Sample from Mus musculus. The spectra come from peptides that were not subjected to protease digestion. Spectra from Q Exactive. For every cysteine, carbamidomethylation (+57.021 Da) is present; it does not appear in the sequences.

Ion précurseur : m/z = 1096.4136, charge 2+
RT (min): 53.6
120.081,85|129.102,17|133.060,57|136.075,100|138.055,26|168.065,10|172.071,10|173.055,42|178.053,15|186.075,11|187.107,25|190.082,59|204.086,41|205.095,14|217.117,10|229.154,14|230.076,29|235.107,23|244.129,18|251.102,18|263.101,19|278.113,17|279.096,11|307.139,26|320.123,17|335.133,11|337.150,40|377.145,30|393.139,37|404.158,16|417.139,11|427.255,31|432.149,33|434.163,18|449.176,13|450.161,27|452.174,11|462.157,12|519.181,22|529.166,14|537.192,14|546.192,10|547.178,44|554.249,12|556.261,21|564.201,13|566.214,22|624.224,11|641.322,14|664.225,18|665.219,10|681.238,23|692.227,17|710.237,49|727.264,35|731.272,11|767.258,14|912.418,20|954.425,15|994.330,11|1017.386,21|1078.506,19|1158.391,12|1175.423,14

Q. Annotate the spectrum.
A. imm. Y (136.075), imm. F (120.081), y2 (190.082), y1 (133.060), b7-NH3 (710.237), b6-NH3 (547.178), y2-NH3 (173.055), y3 (337.150), YDN internal (393.139), b7 (727.264), b5-H2O (432.149), NDF internal (377.145), DN internal (230.076), b5 (450.161), a4 (307.139), DF-CO internal (235.107), y5 (566.214), y10 (1017.386), DF internal (263.101), y4-H2O (434.163), SY internal (251.102), y3-NH3 (320.123), NY internal (278.113), FG internal (205.095), b8-NH3 (767.258), b12 (1175.423), b6 (564.201), b12-NH3 (1158.391), YD internal (279.096), y4 (452.174), b4 (335.133), b6-H2O (546.192), b3 (172.071)

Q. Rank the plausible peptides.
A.
  GGGYDNYGGGNYGSGSYNDFGN [0.99]

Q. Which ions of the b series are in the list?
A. b3, b4, b5, b6, b7 and b12.

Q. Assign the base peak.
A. It is imm. Y at m/z 136.075: the immonium ion of tyrosine.

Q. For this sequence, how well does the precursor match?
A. Expected m/z 1096.4148; deviation -1.1 ppm.

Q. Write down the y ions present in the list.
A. y1, y2, y3, y4, y5 and y10.